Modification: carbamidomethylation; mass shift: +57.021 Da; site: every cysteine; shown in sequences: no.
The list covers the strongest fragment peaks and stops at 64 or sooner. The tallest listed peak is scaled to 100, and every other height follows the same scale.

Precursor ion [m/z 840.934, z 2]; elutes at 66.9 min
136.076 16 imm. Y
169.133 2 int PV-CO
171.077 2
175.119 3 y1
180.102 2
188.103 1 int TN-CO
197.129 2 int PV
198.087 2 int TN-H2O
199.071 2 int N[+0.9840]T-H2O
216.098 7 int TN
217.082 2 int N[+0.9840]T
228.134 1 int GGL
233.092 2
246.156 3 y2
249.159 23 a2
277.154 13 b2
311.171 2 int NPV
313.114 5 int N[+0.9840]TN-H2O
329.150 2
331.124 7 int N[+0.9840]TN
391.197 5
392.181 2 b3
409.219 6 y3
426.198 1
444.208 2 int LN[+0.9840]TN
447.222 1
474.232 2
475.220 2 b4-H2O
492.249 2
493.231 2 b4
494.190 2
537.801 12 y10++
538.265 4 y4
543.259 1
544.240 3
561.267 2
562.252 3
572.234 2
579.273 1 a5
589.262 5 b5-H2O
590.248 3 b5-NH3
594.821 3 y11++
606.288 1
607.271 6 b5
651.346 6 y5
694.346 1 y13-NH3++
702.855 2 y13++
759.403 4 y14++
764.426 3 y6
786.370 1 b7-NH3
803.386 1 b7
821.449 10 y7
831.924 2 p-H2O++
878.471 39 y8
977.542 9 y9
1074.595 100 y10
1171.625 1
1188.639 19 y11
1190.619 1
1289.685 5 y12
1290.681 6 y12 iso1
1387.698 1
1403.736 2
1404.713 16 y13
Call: YLN[+0.9840]TNPVGGLLEYAR
Confidence: 98%
Theoretical neutral mass: 1679.8519 Da
Matched intensity: 90%
Bond coverage: 14 of 14
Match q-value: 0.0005
Source protein: Double-stranded RNA-specific adenosine deaminase (ADAR, P55265)
Location: 722-736
Neutral mass: 1679.853 Da

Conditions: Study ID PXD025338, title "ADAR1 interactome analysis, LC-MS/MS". Organism of origin: Homo sapiens. Sample details: strain: HEK-293T; material: cells. Proteins were proteolysed with trypsin. Setup: Q Exactive, HCD.